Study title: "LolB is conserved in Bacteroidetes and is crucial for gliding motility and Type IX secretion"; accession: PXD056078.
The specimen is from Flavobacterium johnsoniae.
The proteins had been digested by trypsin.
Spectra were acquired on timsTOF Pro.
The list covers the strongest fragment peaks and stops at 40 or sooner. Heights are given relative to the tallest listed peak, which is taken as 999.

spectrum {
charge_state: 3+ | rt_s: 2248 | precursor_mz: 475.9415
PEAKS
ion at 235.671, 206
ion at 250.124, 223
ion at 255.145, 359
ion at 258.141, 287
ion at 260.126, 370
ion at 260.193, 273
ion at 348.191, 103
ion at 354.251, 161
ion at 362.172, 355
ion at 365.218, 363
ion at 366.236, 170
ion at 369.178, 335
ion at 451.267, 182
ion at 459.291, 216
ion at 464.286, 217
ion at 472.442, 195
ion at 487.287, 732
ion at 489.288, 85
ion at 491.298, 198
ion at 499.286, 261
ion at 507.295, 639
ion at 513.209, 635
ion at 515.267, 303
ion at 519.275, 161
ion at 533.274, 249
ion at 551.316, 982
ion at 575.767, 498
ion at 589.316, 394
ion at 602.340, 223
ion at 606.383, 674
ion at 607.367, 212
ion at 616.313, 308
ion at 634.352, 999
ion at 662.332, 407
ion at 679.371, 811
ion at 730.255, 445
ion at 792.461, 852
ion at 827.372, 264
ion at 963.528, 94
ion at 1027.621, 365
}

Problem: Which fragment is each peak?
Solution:
mz,ion
365.22,y3 +AFK
464.29,y4 +V
551.32,y5 +S
679.37,y6 +Q
792.46,y7 +L
487.29,b5
634.35,b6 +F
348.19,y3-NH3
459.29,a5
260.13,int SAT

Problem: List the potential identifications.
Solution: KSATVFLQSVAFK, confident, 99%

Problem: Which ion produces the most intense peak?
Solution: m/z 634.352 is labelled b6, which refers to the first 6 residues (KSATVF), charge 1+.